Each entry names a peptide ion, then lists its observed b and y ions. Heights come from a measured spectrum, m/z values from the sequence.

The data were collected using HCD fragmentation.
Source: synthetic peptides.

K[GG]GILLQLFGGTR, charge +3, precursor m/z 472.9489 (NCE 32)
(891.50, 1.00) <y8>
(880.56, 13.00) <b7>
(778.42, 10.00) <y7>
(767.48, 38.99) <b6>
(650.36, 58.01) <y6>
(639.42, 39.99) <b5>
(537.28, 100.00) <y5>
(526.33, 52.00) <b4>
(413.25, 17.00) <b3>
(390.21, 83.98) <y4>
(384.24, 3.00) <b6++>
(333.19, 8.00) <y3>
(320.21, 5.00) <b5++>
(300.17, 3.00) <b2>
(276.17, 2.00) <y2>
(269.14, 8.00) <y5++>
(175.12, 6.00) <y1>

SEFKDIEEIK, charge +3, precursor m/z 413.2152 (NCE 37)
(874.49, 11.00) <y7>
(746.39, 46.00) <y6>
(720.36, 2.00) <b6>
(631.37, 20.00) <y5>
(607.27, 15.00) <b5>
(518.28, 30.00) <y4>
(511.28, 1.00) <y8++>
(492.25, 1.00) <b4>
(437.75, 7.00) <y7++>
(389.24, 18.01) <y3>
(364.15, 4.00) <b3>
(260.20, 79.98) <y2>
(217.08, 39.99) <b2>
(147.11, 100.00) <y1>

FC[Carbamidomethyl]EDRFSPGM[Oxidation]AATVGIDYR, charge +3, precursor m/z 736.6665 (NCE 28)
(1314.52, 5.40) <b11>
(1243.49, 8.11) <b10>
(1169.56, 5.40) <y11>
(1096.45, 16.21) <b9>
(1030.96, 5.40) <y18++>
(965.51, 32.42) <y9>
(950.95, 35.13) <y17++>
(942.38, 62.16) <b7>
(894.47, 45.95) <y8>
(886.43, 5.40) <y16++>
(855.35, 8.11) <b6>
(823.43, 100.00) <y7>
(743.81, 10.81) <b13++>
(722.38, 54.05) <y6>
(708.28, 5.40) <b5>
(693.28, 24.33) <b12++>
(657.77, 48.66) <b11++>
(633.81, 29.74) <y12++>
(623.31, 94.58) <y5>
(622.25, 54.05) <b10++>
(566.29, 8.11) <y4>
(548.73, 21.62) <b9++>
(471.69, 2.70) <b7++>
(453.21, 10.81) <y3>
(338.18, 72.95) <y2>
(308.11, 18.92) <b2>
(175.12, 5.40) <y1>

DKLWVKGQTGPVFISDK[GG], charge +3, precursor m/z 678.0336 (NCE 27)
(1456.79, 2.00) <b13>
(1390.73, 3.00) <y12>
(1309.73, 8.00) <b12>
(1262.64, 4.00) <y11>
(1113.61, 11.00) <b10>
(1077.56, 7.00) <y9>
(1056.58, 6.00) <b9>
(976.51, 13.00) <y8>
(955.54, 8.00) <b8>
(919.49, 18.01) <y7>
(894.99, 35.01) <y15++>
(886.47, 27.00) <b16++>
(838.44, 47.00) <y14++>
(828.96, 13.00) <b15++>
(827.48, 3.00) <b7>
(822.44, 5.00) <y6>
(785.44, 18.01) <b14++>
(770.46, 7.00) <b6>
(745.40, 16.00) <y13++>
(728.90, 37.99) <b13++>
(723.37, 33.01) <y5>
(695.87, 12.00) <y12++>
(655.37, 26.00) <b12++>
(642.36, 41.99) <b5>
(605.83, 7.00) <b11++>
(576.30, 29.00) <y4>
(557.31, 9.00) <b10++>
(543.29, 27.00) <b4>
(539.28, 2.00) <y9++>
(528.80, 2.00) <b9++>
(478.27, 3.00) <b8++>
(463.21, 93.99) <y3>
(460.25, 8.00) <y7++>
(414.24, 2.00) <b7++>
(376.18, 56.98) <y2>
(357.21, 47.00) <b3>
(261.16, 100.00) <y1>
(244.13, 56.98) <b2>

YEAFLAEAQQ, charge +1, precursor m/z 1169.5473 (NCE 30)
(895.42, 10.00) <b8>
(824.38, 13.00) <b7>
(695.34, 18.99) <b6>
(624.30, 18.01) <b5>
(511.22, 33.01) <b4>
(364.15, 100.00) <b3>
(346.17, 10.00) <y3>
(293.11, 42.99) <b2>
(275.14, 20.00) <y2>
(147.08, 22.00) <y1>

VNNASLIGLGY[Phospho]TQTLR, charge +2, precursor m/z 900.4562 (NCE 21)
(1472.75, 2.00) <y13>
(1411.66, 2.00) <b13>
(1401.71, 11.00) <y12>
(1201.60, 32.01) <y10>
(1182.56, 4.00) <b11>
(1088.51, 100.00) <y9>
(1031.49, 14.00) <y8>
(939.53, 5.00) <b10>
(918.41, 58.01) <y7>
(882.50, 18.99) <b9>
(861.39, 11.00) <y6>
(850.92, 2.00) <y15++>
(793.90, 4.00) <y14++>
(769.42, 8.00) <b8>
(712.40, 29.00) <b7>
(618.36, 7.00) <y5>
(599.31, 16.00) <b6>
(517.31, 4.00) <y4>
(486.23, 4.00) <b5>
(399.20, 9.00) <b4>
(389.25, 2.00) <y3>
(328.16, 4.00) <b3>
(288.20, 4.00) <y2>
(214.12, 2.00) <b2>
(175.12, 5.00) <y1>

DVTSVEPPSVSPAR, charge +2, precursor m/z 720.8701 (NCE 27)
(1226.64, 4.00) <y12>
(1125.59, 9.00) <y11>
(1038.56, 9.00) <y10>
(939.49, 47.00) <y9>
(810.45, 100.00) <y8>
(713.39, 5.00) <y7>
(631.29, 7.00) <b6>
(613.82, 2.00) <y12++>
(502.25, 5.00) <b5>
(430.24, 6.00) <y4>
(405.73, 25.00) <y8++>
(403.18, 5.00) <b4>
(357.20, 1.00) <y7++>
(343.21, 3.00) <y3>
(316.15, 9.00) <b3>
(215.10, 10.00) <b2>